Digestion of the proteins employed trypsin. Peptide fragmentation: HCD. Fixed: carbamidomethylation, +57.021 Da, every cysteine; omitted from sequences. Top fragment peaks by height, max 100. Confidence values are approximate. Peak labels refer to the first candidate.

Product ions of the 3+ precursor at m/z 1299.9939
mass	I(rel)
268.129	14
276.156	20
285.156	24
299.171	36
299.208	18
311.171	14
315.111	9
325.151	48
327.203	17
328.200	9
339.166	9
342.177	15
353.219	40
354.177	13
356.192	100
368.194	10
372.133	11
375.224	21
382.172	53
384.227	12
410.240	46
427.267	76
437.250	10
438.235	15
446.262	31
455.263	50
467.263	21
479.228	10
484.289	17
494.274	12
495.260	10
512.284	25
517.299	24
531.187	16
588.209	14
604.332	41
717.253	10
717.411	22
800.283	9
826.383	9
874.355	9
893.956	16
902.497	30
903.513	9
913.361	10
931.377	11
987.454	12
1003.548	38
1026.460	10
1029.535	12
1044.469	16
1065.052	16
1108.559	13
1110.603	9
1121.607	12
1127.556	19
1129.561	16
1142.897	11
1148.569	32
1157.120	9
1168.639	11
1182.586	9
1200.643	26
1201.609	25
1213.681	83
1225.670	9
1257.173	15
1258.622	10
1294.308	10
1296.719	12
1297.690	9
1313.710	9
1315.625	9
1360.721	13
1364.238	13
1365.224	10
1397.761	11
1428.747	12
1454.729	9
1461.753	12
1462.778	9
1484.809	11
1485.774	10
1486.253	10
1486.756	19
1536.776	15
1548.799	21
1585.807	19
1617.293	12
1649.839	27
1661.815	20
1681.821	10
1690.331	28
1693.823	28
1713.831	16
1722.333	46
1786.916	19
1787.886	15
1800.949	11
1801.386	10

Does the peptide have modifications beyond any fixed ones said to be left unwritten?
Yes. Mods: oxidation on M27.

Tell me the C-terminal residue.
Lysine, K.

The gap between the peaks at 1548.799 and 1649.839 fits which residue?
The gap is 101.040, which matches threonine (T), residue mass 101.048.

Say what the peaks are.
356.192 is b4, 1213.681 is y12, 427.267 is a5, 455.263 is b5, 1722.333 is y34^2+, 604.332 is y6, 1003.548 is y10, 299.171 is b3, 446.262 is y4, 902.497 is y9, 1693.823 is y33^2+, 1649.839 is y16, 1200.643 is y24^2+, 512.284 is b6, 285.156 is int QGV, 517.299 is y5, 717.411 is y7, 375.224 is y3, 1548.799 is y15, 276.156 is y2, 1486.756 is y29^2+ M+1, 1786.916 is y17, 484.289 is a6, 531.187 is int PGCTD, 1713.831 is y34-NH3^2+, 893.956 is y17^2+, 1065.052 is y21^2+, 1257.173 is y25^2+, 342.177 is int QGVG, 438.235 is b5-NH3, 1536.776 is y30^2+, 311.171 is int GVGP, 1364.238 is y27^2+, 1360.721 is y13, 494.274 is b6-H2O, 1296.719 is y13-CH4SO, 1428.747 is y28^2+, 1461.753 is y14, 1029.535 is y20^2+, 1121.607 is y22^2+, 372.133 is int GPGC, 1397.761 is y14-CH4SO, 495.260 is b6-NH3, 437.250 is b5-H2O, 1294.308 is precursor-NH3^3+, 1486.253 is y29^2+, 1313.710 is y26^2+, 1157.120 is y23^2+, 328.200 is a4, 826.383 is b9, 315.111 is int PGC, 339.166 is b4-NH3

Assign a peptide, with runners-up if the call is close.
GLQGVGPGCTDETLLSAIASALHTSTM[+15.9949]PITGQLSAAVEK
Probability: 99%
Next best: none

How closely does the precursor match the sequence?
m/z calculated: 1299.9906. Resulting error: +2.5 ppm.